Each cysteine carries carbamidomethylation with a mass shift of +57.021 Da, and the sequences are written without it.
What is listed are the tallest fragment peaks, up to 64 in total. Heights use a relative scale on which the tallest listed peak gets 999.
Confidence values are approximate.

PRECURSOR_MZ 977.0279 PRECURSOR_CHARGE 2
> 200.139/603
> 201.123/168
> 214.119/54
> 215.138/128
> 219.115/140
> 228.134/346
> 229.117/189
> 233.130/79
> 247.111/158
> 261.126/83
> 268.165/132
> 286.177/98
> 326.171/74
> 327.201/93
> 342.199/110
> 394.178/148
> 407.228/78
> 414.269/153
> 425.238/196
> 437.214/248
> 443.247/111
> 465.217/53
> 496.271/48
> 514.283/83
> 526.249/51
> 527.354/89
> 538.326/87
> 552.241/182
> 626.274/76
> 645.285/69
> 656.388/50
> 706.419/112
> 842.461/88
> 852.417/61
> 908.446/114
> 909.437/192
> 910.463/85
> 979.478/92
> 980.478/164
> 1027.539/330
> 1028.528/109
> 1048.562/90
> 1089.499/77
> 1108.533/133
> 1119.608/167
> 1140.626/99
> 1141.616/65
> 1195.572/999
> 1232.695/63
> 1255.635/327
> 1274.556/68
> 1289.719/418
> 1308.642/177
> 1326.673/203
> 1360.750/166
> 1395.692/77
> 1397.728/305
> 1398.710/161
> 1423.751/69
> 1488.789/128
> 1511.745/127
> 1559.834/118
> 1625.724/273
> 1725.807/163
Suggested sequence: EVITLAADLGQGEELGPIK (0.99)
Modifications: none; Molecular formula: C86H145N21O30; Calculated monoisotopic mass: 1952.0466 Da; Precursor mass error: -2.8 ppm; Matched intensity: 28%; Backbone bonds with an ion: 12 of 18; Neutral mass: 1952.041 Da; Residues the ladder does not order: E1-V2, G10-Q11, G12-E13, G16-K19
Annotation:
414.269 y4
527.354 y5
656.388 y6
842.461 y8
1027.539 y10
514.283 y10 2+
1140.626 y11
1255.635 y12
1326.673 y13
1397.728 y14
229.117 b2
342.199 b3
443.247 b4
425.238 b4-H2O
538.326 b5-H2O
201.123 a2
268.165 int. LGP
286.177 int. TLA

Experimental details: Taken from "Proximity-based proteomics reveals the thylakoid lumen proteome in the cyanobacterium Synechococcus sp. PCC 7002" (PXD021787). Species in the dataset: Synechococcus sp. and Picosynechococcus sp. PCC 7002. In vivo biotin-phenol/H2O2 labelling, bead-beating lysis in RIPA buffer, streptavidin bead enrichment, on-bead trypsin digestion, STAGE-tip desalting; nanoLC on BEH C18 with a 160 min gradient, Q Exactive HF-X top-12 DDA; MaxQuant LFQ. Sample details: strain: PCC 7002; material: cells; medium: A+ medium, 37 °C, continuous light; treatment: biotin-phenol 2.5 mM 30 min then H2O2 10 mM 1 min (APEX2 labelling); extract: streptavidin enrichment of biotinylated proteins, on-bead trypsin digest. The peptides result from digestion with trypsin. Recorded on Q Exactive HF-X. The software merged each recognised isotope cluster into one peak at charge 1.